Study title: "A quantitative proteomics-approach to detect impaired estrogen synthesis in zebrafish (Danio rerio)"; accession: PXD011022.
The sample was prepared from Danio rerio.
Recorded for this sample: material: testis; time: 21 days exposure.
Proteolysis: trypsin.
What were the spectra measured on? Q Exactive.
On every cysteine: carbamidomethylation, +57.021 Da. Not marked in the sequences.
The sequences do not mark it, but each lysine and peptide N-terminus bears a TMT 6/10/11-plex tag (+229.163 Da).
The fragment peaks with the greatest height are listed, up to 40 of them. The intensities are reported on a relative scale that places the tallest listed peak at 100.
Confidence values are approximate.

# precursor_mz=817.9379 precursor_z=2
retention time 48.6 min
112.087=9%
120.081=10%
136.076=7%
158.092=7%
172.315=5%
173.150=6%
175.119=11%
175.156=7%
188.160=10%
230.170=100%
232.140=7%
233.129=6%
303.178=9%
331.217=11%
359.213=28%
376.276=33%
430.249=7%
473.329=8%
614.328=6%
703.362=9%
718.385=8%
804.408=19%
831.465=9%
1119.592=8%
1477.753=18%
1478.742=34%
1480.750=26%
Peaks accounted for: {"175.119": "y1", "232.140": "y2", "303.178": "y3", "718.385": "y7", "831.465": "y8", "359.213": "b1", "430.249": "b2", "703.362": "b4", "804.408": "b5", "158.092": "y1-NH3", "614.328": "y6-NH3", "331.217": "a1", "112.087": "imm. R-NH3", "230.170": "intact tag"}
ID: EASWTLSNITAGR, very high
Modified residues: only the fixed ones | Monoisotopic mass: 1633.8627 Da | Precursor mass error: -0.9 ppm | Bond coverage: 8 of 12